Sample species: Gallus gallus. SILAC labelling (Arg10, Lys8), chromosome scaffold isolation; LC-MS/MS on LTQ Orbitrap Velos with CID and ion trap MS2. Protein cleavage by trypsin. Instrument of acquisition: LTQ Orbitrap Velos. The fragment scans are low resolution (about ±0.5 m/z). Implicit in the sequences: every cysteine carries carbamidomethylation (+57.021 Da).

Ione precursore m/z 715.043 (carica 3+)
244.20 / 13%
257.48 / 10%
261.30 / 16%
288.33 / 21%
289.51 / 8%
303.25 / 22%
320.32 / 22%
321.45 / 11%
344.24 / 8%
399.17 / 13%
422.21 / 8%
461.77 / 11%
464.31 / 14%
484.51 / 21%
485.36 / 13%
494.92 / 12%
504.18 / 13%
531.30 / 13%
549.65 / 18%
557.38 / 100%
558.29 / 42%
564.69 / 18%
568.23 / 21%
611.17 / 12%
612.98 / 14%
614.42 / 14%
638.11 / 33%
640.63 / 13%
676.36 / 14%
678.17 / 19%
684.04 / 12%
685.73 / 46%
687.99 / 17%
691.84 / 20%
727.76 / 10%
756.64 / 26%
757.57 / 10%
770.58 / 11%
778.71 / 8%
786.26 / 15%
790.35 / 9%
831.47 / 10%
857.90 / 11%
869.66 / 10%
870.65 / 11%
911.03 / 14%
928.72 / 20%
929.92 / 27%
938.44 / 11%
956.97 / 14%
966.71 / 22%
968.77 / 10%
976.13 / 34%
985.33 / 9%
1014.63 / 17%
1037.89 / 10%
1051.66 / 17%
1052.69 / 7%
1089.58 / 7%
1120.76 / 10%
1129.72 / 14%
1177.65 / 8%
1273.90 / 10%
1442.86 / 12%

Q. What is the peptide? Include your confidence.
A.
* WTGDTNDKSTAPIAKPLATR, probability 99%

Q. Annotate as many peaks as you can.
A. 288.33 is b2, 557.38 is y5, 558.29 is y5 M+1, 638.11 is b12++, 685.73 is y6, 756.64 is y7, 757.57 is y7 M+1, 790.35 is b7, 869.66 is y8, 928.72 is y18++, 966.71 is y9, 976.13 is b19-H2O++, 985.33 is b19++, 1037.89 is y10, 1089.58 is b10-NH3, 1177.65 is b11

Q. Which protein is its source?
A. SUZ12 polycomb repressive complex 2 subunit (SUZ12, A0A8V1ADX2), residues 397 to 416.

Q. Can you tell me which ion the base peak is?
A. Ion y5 is the peak at m/z 557.38: the last 5 residues (PLATR), charge 1+.

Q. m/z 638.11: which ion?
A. Ion: b12++. m/z: 638.11. Corresponds to the first 12 residues (WTGDTNDKSTAP), charge 2+.